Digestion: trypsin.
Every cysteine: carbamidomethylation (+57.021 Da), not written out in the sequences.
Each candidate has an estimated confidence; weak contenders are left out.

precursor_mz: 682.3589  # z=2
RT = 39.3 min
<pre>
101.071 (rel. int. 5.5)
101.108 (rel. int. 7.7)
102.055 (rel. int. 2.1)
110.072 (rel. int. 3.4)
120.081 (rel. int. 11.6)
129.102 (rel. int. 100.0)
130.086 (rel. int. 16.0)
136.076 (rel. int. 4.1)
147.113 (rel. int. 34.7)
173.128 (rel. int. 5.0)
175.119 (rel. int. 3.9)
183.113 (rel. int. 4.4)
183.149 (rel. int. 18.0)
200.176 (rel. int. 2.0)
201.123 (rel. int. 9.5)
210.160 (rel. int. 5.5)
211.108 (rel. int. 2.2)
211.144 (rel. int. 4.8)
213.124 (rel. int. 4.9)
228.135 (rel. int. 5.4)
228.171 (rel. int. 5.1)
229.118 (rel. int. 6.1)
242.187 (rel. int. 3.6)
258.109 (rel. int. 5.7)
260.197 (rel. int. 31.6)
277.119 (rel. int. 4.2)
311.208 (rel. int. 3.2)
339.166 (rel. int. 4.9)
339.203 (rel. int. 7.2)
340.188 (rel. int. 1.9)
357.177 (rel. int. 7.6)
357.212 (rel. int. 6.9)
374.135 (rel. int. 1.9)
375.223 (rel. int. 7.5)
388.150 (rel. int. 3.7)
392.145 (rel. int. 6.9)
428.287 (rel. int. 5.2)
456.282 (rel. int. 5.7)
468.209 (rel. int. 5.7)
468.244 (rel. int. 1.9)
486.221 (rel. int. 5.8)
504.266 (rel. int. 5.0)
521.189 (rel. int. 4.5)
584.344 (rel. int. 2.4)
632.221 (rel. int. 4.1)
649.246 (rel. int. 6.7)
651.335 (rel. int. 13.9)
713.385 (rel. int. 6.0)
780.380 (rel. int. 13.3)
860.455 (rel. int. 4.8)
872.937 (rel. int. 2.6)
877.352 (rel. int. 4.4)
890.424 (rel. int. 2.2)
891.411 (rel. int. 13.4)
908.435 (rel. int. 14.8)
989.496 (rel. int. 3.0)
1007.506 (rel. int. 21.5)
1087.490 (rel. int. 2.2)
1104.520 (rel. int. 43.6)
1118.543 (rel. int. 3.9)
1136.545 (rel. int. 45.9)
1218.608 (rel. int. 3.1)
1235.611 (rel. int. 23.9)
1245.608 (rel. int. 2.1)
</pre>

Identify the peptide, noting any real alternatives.
* KVEVQEFEDIK	0.99

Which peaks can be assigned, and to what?
  101.07 imm Q
  101.11 a_1
  102.06 imm E
  120.08 imm F
  129.10 y_1-H2O
  130.09 y_1-NH3
  147.11 y_1
  200.18 a_2
  201.12 internal-VE-CO
  210.16 b_2-H2O
  211.11 internal-VE-H2O
  211.14 b_2-NH3
  228.14 internal-VQ
  228.17 b_2
  229.12 internal-VE
  242.19 y_2-H2O
  258.11 internal-QE
  260.20 y_2
  277.12 internal-EF
  339.17 internal-EVQ-H2O
  339.20 b_3-H2O
  340.19 b_3-NH3
  357.18 internal-EVQ
  357.21 b_3
  374.14 internal-FED-H2O
  375.22 y_3
  392.15 internal-FED
  428.29 a_4
  456.28 b_4
  486.22 internal-EVQE
  504.27 y_4
  521.19 internal-EFED
  584.34 b_5
  651.34 y_5
  713.39 b_6
  780.38 y_6
  860.46 b_7
  890.42 y_7-H2O
  891.41 y_7-NH3
  908.44 y_7
  989.50 b_8
  1007.51 y_8
  1087.49 b_9-NH3
  1104.52 b_9
  1118.54 y_9-H2O
  1136.55 y_9
  1235.61 y_10

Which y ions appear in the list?
y1, y2, y3, y4, y5, y6, y7, y8, y9 and y10.